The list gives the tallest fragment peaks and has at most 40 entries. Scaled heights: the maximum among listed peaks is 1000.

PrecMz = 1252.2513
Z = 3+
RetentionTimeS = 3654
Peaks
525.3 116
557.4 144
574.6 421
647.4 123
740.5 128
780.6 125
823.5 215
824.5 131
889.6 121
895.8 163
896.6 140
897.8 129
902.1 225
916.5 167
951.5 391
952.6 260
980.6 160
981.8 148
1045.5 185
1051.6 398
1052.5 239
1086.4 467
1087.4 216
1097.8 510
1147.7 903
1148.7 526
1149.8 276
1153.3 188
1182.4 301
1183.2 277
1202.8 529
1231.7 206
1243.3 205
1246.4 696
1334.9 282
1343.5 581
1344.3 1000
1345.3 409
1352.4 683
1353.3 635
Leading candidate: ESALRSPCSSTEPLCSPSESDSDLEPVGAGIQHLQK
Estimated probability: 90%
Not ruled out: n/a
Mods: none; Molecular formula: C155H252N44O60S2; Calculated monoisotopic mass: 3753.7462 Da; Cleavages seen: 6 of 35; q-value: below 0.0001
Matched peaks: y11 = 1147.7; p-H2O+++ = 1246.4; y11 isotope = 1148.7; y21++ = 1097.8; y11++ = 574.6; y9 = 951.5; y9 isotope = 952.6; y7 = 823.5; b5 = 557.4; y7 isotope = 824.5; y4 = 525.3

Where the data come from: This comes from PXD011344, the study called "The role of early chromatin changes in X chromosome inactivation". Sample: Mus musculus. The sample: strain: TX1072 female embryonic stem cell line or derived clone; material: embryonic stem cell nuclear extract; extract: anti-FLAG immunoprecipitation, on-bead digest. Proteins were subjected to digestion with trypsin. The spectra come from Orbitrap Fusion, and fragmentation was by HCD. Fragment masses are of low resolution, good to about 0.5 m/z.